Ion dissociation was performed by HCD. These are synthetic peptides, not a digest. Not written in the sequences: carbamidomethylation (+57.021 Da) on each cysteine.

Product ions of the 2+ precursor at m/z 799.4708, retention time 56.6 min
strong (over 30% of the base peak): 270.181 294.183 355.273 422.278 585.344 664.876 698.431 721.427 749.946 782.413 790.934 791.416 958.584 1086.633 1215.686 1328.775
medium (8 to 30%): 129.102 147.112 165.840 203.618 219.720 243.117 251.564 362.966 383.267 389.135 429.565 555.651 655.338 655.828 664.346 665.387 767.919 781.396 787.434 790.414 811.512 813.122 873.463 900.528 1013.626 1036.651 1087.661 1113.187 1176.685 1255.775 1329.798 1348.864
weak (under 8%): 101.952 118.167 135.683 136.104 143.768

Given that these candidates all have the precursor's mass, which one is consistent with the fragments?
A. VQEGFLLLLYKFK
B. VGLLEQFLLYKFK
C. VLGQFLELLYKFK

(B)
Number of matched b and y ions: 10 for A, 18 for B and 13 for C.

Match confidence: 0.99
Peak assignments: a2 (129.102), y1 (147.112), b3 (270.181), y2 (294.183), a4 (355.273), b4 (383.267), y3 (422.278), y4 (585.344), y10^2+ (664.876), y5 (698.431), y11^2+ (721.427), y12^2+ (749.946), b7 (787.434), y6 (811.512), b8 (900.528), y7 (958.584), b9 (1013.626), y8 (1086.633), b10 (1176.685), y9 (1215.686), y10 (1328.775)